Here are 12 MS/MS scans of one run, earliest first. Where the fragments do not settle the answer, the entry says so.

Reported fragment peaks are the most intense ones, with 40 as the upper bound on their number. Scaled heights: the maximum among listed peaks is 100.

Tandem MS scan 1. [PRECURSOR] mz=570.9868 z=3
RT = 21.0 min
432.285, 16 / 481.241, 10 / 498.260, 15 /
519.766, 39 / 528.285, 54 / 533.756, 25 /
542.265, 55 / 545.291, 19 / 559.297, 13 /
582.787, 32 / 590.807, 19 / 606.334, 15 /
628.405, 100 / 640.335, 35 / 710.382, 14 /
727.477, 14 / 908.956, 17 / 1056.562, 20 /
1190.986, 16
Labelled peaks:
ion	m/z
y4+	432.29
y6+ +PV	628.41
y7+ +V	727.48
b4+	542.27
b10++	590.81
b11++ +V	640.34
Top hit: [Formyl]-ERVEKGEQVPVIATK - very low, 30%

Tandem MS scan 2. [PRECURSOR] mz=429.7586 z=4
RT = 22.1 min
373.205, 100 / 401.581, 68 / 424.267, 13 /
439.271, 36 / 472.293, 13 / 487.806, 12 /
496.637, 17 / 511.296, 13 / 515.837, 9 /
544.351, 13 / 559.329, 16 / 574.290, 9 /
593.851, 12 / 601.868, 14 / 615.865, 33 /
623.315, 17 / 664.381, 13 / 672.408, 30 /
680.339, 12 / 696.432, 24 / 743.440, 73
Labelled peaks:
ion	m/z
y3+ +PEK	373.21
y6+ +PII	696.43
y12+++	496.64
b5+	680.34
b9++	559.33
b10++ +I	615.87
b11++ +I	672.41
Top hit: DLK[Carbamidomethyl]EHVIKPIIPEK - very low, 10%; else DLKEHVIK[Carbamidomethyl]PIIPEK - very low, 10%; else DLKEH[Carbamidomethyl]VIKPIIPEK - very low, 5%
The fragments leave the site open.

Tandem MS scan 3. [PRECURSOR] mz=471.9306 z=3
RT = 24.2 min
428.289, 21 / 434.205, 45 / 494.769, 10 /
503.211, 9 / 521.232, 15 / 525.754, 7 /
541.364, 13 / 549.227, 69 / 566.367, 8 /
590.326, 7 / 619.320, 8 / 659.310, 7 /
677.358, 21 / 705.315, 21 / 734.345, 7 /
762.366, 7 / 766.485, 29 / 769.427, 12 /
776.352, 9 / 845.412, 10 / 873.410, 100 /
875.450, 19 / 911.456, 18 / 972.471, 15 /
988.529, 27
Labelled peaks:
ion	m/z
y4+	434.21
y5+ +D	549.23
y7+ +GV	705.32
y8+ +A	776.35
y9+ +P	873.41
y10+ +V	972.47
b5+	541.36
b8+ +PAG	766.49
int SLKV	428.29
Top hit: ISLKVPAGVDS[Formyl]GSR - low, 45%; else ISLKVPAGVDSGS[Formyl]R - low, 45%
The fragments leave the site open.

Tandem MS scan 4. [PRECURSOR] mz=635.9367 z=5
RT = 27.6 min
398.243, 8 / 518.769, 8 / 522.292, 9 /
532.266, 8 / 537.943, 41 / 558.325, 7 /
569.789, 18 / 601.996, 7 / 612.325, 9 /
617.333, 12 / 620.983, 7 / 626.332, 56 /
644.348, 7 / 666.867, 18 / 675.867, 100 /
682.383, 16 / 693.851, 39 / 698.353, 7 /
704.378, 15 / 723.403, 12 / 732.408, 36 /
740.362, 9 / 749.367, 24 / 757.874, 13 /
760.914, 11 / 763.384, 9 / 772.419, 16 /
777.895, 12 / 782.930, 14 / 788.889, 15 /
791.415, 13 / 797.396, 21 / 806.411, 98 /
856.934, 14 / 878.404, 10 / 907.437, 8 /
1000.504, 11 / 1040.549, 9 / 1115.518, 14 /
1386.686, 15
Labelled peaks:
ion	m/z
y5+	698.35
y8+ +SSK	1000.50
y12+	1386.69
y12++	693.85
y13++ +Q	757.87
y14++ +P	806.41
y14+++	537.94
y15++ +T	856.93
b10++	569.79
b11++ +I	626.33
b12++ +V	675.87
b13++ +I	732.41
b14++ +T	782.93
b14+++	522.29
y13-NH3++	749.37
y14-H2O++	797.40
b11-H2O++	617.33
b12-H2O++	666.87
b13-H2O++	723.40
Top hit: HTEALFGRPEIVITPQGTIDSSKDEH[Carbamidomethyl]IK - very low, 15%; else HTEALFGRPEIVITPQGTIDSSKDE[Carbamidomethyl]HIK - very low, 10%; else HTEALFGRPEIVITPQGTIDSSKD[Carbamidomethyl]EHIK - very low, 5%
The fragments leave the site open.

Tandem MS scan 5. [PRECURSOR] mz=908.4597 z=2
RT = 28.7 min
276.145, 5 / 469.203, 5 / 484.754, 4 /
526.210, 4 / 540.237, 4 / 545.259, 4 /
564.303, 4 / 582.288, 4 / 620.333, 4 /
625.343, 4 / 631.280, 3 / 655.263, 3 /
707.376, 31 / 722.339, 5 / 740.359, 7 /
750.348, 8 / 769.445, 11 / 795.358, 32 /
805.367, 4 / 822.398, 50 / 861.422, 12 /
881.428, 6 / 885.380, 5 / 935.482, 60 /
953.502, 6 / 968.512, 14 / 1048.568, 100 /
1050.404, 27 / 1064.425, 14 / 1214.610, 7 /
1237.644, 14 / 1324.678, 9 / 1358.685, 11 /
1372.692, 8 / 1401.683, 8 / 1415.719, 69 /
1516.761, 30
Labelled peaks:
ion	m/z
y6+	620.33
y7+ +S	707.38
y8+ +D	822.40
y9+ +I	935.48
y10+ +I	1048.57
y14+	1358.69
y15+ +G	1415.72
y16+ +T	1516.76
b10+	881.43
y8-NH3+	805.37
b9-H2O+	750.35
Top hit: LDATGN[Ammonia-loss]GGVIIDSGTSVTR - very low, 35%

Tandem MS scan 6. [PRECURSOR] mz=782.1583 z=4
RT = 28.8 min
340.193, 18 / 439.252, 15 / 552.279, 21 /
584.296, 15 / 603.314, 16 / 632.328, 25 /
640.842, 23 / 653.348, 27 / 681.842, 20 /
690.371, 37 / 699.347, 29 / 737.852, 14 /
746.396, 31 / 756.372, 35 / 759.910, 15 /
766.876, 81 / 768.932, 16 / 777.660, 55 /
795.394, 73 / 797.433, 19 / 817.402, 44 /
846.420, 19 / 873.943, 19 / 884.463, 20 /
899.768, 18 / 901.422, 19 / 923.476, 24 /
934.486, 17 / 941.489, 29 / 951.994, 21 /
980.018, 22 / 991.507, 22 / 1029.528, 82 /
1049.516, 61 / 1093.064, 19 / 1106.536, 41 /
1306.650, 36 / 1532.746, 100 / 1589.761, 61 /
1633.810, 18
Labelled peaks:
ion	m/z
y5+	632.33
y8+ +SSK	934.49
y9+ +D	1049.52
y12+ +GTV	1306.65
y14+ +PE	1532.75
y14++	766.88
y15+ +T	1633.81
y15++	817.40
y16++ +I	873.94
y17++ +V	923.48
y18++ +I	980.02
y20++ +PE	1093.06
b5+	552.28
b6+ +F	699.35
b7+ +G	756.37
b8+ +K[Carbamidomethyl]	941.49
b10++ +PE	584.30
b11++ +I	640.84
b12++ +V	690.37
b14++ +IT	797.43
parent-H2O++++	777.66
Top hit: HTEALFGK[Carbamidomethyl]PEIVITPEGTVDSSKDEQIK - very low, 35%

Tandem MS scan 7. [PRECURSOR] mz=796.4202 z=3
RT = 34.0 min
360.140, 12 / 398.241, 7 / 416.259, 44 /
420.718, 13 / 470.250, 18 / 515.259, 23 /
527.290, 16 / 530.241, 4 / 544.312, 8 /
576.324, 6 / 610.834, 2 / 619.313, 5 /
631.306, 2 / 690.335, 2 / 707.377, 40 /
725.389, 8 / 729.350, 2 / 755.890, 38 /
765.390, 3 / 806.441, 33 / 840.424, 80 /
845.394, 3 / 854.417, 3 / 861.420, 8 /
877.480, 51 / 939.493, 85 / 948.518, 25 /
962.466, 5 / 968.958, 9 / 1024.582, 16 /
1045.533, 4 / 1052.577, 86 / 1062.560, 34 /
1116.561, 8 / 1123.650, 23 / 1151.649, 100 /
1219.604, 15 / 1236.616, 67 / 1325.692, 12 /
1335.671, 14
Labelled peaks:
ion	m/z
y5+	544.31
y6+ +Y	707.38
y7+ +V	806.44
y8+ +A	877.48
y9+ +A	948.52
y10+ +N	1062.56
y11+ +C[Propionamide]	1236.62
y12+ +V	1335.67
b4+	515.26
b7+ +PLD	840.42
b7++	420.72
b8+ +V	939.49
b8++	470.25
b9+ +L	1052.58
b10+ +V	1151.65
b10++	576.32
b11+ +C[Propionamide]	1325.69
b13++ +NA	755.89
y4-H2O+	398.24
y5-NH3+	527.29
y10-NH3+	1045.53
a9+	1024.58
a10+	1123.65
Top hit: RTEQPLDVLVC[Propionamide]NAAVYQPTAK - fairly high, 90%
Formula: C104H171N29O33S
Mass error: +3.1 ppm
Intensity explained: 86%
Bonds covered: 11 of 20

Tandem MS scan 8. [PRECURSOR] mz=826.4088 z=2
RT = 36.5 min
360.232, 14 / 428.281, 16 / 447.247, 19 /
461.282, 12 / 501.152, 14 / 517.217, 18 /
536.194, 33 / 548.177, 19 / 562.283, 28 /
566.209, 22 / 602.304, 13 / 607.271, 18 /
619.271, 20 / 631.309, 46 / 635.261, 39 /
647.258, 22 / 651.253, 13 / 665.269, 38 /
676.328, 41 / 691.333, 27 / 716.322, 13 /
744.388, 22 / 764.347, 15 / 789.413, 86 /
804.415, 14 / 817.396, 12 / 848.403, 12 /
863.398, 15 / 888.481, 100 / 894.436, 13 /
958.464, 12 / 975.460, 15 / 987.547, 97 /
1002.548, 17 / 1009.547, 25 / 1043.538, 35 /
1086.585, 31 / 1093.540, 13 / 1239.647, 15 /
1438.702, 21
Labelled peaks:
ion	m/z
y5+	447.25
y6+ +D	562.28
y7+ +N	676.33
y8+ +L	789.41
y9+ +V	888.48
y10+ +V	987.55
b5+	566.21
b6+ +V	665.27
b7+ +V	764.35
b8+ +V	863.40
b6-H2O+	647.26
b9-H2O+	958.46
parent-H2O++	817.40
Top hit: DSPLEVVVLNDSGGVK and an aluminium ion in place of three protons (+23.958 Da), position not fixed by the fragments - low, 40%

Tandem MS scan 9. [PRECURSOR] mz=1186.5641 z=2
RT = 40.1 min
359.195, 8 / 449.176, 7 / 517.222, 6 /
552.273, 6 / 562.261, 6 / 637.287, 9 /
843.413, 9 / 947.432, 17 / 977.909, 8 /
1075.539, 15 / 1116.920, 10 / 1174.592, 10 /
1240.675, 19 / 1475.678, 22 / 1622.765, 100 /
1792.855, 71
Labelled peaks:
ion	m/z
y10+	947.43
y11+ +K	1075.54
y12+ +V	1174.59
y15+ +DAD	1475.68
y16+ +F	1622.77
y18+ +GI	1792.86
b6+	637.29
b5-H2O+	562.26
int STLG	359.20
Top hit: YDSTLGIFDADVKPSGDSALSVD - fairly high, 90%
Formula: C103H158N24O40
Mass error: +2.9 ppm
Intensity explained: 80%
Bonds covered: 7 of 22
Specificity: one end was not made by the enzyme

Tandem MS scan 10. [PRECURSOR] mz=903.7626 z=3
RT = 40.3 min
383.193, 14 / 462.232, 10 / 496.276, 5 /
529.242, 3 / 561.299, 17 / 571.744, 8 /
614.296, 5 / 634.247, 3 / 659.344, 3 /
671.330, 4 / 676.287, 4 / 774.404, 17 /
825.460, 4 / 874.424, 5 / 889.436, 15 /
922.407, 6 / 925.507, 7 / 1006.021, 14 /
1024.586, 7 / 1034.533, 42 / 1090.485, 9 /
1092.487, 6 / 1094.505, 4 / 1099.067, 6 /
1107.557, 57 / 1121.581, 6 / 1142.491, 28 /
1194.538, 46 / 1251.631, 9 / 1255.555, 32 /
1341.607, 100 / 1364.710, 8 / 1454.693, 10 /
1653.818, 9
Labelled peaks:
ion	m/z
y4+	462.23
y5+ +V	561.30
y7+ +NV	774.40
y8+ +D	889.44
y10+ +SW[Dioxidation]	1194.54
y11+ +F	1341.61
y12+ +I	1454.69
b8+	922.41
b10+ +YG	1142.49
b10++	571.74
b11+ +L	1255.56
y9-NH3+	1090.49
Top hit: YAM[Oxidation]KPDEAYGLIFSW[Dioxidation]DNVVADTR - low, 40%

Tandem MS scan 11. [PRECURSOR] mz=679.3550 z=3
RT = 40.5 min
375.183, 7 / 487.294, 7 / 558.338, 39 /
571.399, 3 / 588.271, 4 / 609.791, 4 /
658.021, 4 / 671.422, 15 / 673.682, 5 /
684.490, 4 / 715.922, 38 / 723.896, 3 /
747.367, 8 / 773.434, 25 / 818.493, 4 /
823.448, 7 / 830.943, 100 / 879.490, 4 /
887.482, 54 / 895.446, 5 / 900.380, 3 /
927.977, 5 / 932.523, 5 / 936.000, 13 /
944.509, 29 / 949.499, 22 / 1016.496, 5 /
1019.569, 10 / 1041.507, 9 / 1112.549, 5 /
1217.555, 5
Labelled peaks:
ion	m/z
y4+	487.29
y5+ +A	558.34
y6+ +I	671.42
y7+ +F	818.49
y8+ +N	932.52
y9+ +S	1019.57
y13++	715.92
y14++ +D	773.43
y15++ +D	830.94
y16++ +I	887.48
y17++ +N	944.51
b9+	1016.50
b11+ +SN	1217.56
y17-NH3++	936.00
b8-NH3+	900.38
Top hit: M[Oxidation]NIDDGRVVSNFIAQALR picked at isotope +1 - high, 99%
Formula: C86H143N27O28S
Intensity explained: 78%
Bonds covered: 11 of 17

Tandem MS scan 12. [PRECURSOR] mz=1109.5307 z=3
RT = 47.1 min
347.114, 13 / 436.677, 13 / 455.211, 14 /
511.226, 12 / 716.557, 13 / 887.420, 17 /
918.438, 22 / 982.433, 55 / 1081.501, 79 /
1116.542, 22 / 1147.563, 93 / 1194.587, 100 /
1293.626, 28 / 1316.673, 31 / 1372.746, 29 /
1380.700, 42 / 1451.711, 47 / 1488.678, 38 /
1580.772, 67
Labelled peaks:
ion	m/z
y8+	982.43
y9+ +V	1081.50
y10+ +L	1194.59
y11+ +V	1293.63
y12+ +S	1380.70
y13+ +A	1451.71
y20++	1147.56
b4+	347.11
int PDLE	455.21
Top hit: DGSSISGSGLGDPDLEFLQASVLVAETSM[Oxidation]HYK - fairly high, 90%
Formula: C143H224N36O53S
Mass error: +1.3 ppm
Intensity explained: 64%
Bonds covered: 8 of 31
Specificity: one end was not made by the enzyme

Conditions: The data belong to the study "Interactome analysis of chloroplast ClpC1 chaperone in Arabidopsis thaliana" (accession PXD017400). Sampled organism(s): Arabidopsis thaliana. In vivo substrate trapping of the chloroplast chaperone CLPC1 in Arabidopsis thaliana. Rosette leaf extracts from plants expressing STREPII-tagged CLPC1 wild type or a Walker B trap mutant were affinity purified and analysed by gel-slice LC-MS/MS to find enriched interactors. Protease for the digest: trypsin. Mass spectrometer used: Q Exactive.